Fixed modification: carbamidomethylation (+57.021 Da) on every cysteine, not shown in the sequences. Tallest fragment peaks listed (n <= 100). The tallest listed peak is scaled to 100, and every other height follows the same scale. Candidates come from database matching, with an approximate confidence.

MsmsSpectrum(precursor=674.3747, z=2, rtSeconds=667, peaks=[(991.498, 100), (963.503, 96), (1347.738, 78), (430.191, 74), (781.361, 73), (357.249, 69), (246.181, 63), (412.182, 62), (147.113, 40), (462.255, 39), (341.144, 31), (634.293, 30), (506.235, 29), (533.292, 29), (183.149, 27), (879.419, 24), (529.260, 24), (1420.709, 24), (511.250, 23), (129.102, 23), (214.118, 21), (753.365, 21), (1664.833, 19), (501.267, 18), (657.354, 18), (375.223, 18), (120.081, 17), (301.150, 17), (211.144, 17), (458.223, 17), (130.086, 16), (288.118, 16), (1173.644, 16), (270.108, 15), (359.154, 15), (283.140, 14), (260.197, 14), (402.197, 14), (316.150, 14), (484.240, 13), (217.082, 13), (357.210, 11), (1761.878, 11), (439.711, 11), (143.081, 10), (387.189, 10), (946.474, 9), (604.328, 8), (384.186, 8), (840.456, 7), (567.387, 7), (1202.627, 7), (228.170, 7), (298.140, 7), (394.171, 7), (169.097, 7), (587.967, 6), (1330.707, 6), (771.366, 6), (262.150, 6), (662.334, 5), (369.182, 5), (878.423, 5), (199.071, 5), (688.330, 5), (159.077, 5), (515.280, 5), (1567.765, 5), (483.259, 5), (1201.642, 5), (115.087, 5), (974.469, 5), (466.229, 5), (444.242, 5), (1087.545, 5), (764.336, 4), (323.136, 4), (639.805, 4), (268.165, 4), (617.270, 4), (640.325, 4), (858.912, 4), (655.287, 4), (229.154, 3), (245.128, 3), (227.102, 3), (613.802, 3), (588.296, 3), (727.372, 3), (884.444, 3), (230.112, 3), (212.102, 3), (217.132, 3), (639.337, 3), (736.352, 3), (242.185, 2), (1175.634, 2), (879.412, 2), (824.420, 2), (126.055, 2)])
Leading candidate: RFSDQFPLPLK
Probability: 99%
Mods: none
Formula: C64H98N16O16
Matched intensity: 42%
Cleavages seen: 7 of 10
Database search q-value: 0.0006
Peak annotations:
147.113	y1
260.197	y2
357.249	y3
567.387	y5
506.235	b4
634.293	b5
781.361	b6
878.423	b7
439.711	b7^2
991.498	b8
1201.642	b10
129.102	y1-H2O
130.086	y1-NH3
242.185	y2-H2O
617.270	b5-NH3
764.336	b6-NH3
974.469	b8-NH3
753.365	a6
963.503	a8
1173.644	a10
1347.738	prec
120.081	Imm-F

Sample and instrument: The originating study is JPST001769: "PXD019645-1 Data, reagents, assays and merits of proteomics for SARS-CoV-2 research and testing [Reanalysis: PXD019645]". Digestion: trypsin. Instrument of acquisition: Orbitrap Fusion Lumos.